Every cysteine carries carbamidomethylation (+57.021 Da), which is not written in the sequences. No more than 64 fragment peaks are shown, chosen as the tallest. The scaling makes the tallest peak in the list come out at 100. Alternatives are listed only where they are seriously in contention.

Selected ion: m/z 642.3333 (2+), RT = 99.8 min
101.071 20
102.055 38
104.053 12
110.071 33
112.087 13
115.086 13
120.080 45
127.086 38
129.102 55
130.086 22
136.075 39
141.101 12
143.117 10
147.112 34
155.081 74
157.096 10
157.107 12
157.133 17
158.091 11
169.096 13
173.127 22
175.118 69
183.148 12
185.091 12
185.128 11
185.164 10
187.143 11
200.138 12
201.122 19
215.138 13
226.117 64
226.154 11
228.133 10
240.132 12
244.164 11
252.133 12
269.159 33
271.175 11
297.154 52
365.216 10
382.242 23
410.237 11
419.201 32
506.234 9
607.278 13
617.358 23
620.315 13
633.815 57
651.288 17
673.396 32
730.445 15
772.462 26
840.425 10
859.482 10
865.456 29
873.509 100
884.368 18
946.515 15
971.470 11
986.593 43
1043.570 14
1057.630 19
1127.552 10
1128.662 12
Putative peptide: RFDTMPFTLR
Chance of being right: 90%
Not ruled out: -
Modifications: none | Formula: C58H90N16O15S | Theoretical neutral mass: 1282.6492 Da | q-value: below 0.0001 | Taxon: Sparus aurata | Observed mass: 1282.652 Da
Peak identities:
175.118	y1
865.456	y7
1127.552	y9
419.201	b3
651.288	b5
157.107	y1-H2O
158.091	y1-NH3
271.175	y2-NH3
633.815	precursor-NH3++
104.053	imm. M
112.087	imm. R-NH3
120.080	imm. F
Likely interfering peptide: GPAAITVSNILAR (2+), giving b2 155.081, b3 226.117, b4 297.154, b5 410.237, y6 673.396, y7 772.462, y8 873.509, y9 986.593, y10 1057.630, y11 1128.662

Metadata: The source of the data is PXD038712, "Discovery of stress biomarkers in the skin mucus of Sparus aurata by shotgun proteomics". Organism(s): Sparus aurata. Conditions of this sample: material: skin mucus; treatment: hypoxia. Cleaved with trypsin. The data come from Q Exactive.